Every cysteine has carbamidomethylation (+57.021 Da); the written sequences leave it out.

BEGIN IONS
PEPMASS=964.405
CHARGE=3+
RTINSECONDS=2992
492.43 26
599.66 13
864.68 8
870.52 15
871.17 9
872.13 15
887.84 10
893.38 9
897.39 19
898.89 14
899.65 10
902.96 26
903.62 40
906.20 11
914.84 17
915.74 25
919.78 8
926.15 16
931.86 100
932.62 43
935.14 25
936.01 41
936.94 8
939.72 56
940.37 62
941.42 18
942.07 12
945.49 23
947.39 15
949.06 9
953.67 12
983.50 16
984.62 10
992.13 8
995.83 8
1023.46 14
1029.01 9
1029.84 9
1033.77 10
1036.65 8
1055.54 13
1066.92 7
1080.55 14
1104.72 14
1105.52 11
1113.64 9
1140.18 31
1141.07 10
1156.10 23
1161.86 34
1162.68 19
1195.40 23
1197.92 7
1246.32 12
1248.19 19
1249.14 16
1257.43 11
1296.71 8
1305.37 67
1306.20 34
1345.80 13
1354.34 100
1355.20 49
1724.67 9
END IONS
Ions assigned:
492.43  y9++
599.66  y11++
1104.72  y19++
1140.18  y20++
1248.19  y22++
1354.34  y24++
1246.32  b23++
1080.55  y10-H2O+
1055.54  y19-H3PO4++
1296.71  y23-H2O++
906.20  b17-H3PO4++
983.50  y9+ or b18++
1305.37  y23++ or y24-H3PO4++
931.86  prec-H3PO4+++
Top hit: SPPDSEAYYGETDS(ph)DVDGPATQEKPR
Confidence: 0.55
Runners-up: SPPDSEAYYGET(ph)DSDVDGPATQEKPR (0.25)

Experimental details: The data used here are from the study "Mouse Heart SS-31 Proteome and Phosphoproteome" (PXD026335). The biological source of the sample is Mus musculus. Sample details: material: heart; extract: phosphopeptide enrichment (Fe-IMAC); method: LTQ Orbitrap Velos, CID ion trap MS/MS. The protease used was trypsin. Fragmentation used: CID. Fragment tolerance: 0.5 m/z.